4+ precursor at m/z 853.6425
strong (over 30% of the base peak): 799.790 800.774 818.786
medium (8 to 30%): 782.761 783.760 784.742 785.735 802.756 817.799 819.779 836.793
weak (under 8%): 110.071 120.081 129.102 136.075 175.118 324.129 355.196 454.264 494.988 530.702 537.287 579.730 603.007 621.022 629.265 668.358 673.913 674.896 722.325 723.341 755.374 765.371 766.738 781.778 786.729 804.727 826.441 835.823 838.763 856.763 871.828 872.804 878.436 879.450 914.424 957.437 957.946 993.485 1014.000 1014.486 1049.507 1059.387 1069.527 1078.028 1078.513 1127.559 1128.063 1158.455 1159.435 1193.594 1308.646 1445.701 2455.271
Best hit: DAHPMAVMC[Methylthio]GVVGALSAFYHDSLDINNPQHR
Estimated confidence: 0.90
Elemental formula: C146H223N43O44S4; Matched intensity: 14%; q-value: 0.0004; Precursor neutral mass: 3410.541 Da
Labelled peaks: immonium H at 110.071, immonium F at 120.081, immonium Y at 136.075, y1 at 175.118, b3 at 324.129, y4 at 537.287, b11^2+ at 579.730, b12^2+ at 629.265, b7 at 722.325, y12^2+ at 723.341, y6 at 765.371, y16^2+ at 957.437, y16^2+ isotope at 957.946, y8 at 993.485, y17^2+ at 1014.000, y18^2+ at 1049.507, b10 at 1059.387, y19-NH3^2+ at 1069.527, y19^2+ at 1078.028, y20^2+ at 1127.559, y20^2+ isotope at 1128.063, b11 at 1158.455, y10 at 1193.594, y11 at 1308.646, y12 at 1445.701

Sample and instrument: Peptides were produced with trypsin as the protease. Instrument: Orbitrap Exploris 480; fragmentation: HCD.